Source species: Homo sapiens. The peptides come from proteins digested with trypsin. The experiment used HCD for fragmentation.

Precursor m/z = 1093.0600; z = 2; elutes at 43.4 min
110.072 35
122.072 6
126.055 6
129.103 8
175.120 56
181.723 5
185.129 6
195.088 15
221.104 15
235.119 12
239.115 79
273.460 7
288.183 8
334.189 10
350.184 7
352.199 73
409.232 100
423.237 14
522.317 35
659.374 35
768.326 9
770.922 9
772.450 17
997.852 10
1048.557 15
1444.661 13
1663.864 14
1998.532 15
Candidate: THLAQLQ[Deamidated]NTEEFLHLPHR
P(correct): 40%
Other possibilities: THLAQLQN[Deamidated]TEEFLHLPHR (confidence 25%); THLAQ[Deamidated]LQNTEEFLHLPHR (confidence 20%); THLAQLQNTEEFLHLPHR selected as M+1 (confidence 5%)
Protein match: Kelch repeat and BTB domain-containing protein 4 (KBTBD4, Q9NVX7)
Location: 188-205
Precursor neutral mass: 2184.105 Da
Assignments under the best match:
- 175.12: y(1)
- 409.23: y(3)
- 522.32: y(4)
- 659.37: y(5)
- 239.12: b(2)
- 352.20: b(3)
- 423.24: b(4)
- 221.10: b(2)-H2O
- 334.19: b(3)-H2O
- 185.13: internal LA
- 235.12: internal PH
- 110.07: H immonium